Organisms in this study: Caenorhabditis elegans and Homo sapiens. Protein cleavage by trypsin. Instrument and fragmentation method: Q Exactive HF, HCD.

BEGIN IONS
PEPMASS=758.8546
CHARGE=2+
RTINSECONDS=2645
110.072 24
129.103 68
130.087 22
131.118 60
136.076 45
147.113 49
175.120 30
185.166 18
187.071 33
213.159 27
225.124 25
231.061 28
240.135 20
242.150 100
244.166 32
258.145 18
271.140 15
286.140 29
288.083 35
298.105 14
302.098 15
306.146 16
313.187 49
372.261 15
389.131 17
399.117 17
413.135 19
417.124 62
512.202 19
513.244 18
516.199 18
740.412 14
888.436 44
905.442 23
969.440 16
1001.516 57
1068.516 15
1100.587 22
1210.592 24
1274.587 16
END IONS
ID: DDGEVIEEEEKPK
How sure: very high
Mods: none
Monoisotopic mass: 1515.6940 Da
Error: +0.4 ppm
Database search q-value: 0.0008
Protein: RRM domain-containing protein (rbd-1, Q9XU67)
Position in protein: 606-618
Measured neutral mass: 1515.695 Da
Order taken from the database: none
What each peak is: y1-H2O at 129.103 | b4 at 417.124 | y8 at 1001.516 | y1 at 147.113 | y7 at 888.436 | b3 at 288.083 | y2 at 244.166 | internal-GEV at 286.140 | b2 at 231.061 | y9 at 1100.587 | y1-NH3 at 130.087 | b5 at 516.199 | b4-H2O at 399.117 | a4 at 389.131 | internal-DGE at 302.098 | y3 at 372.261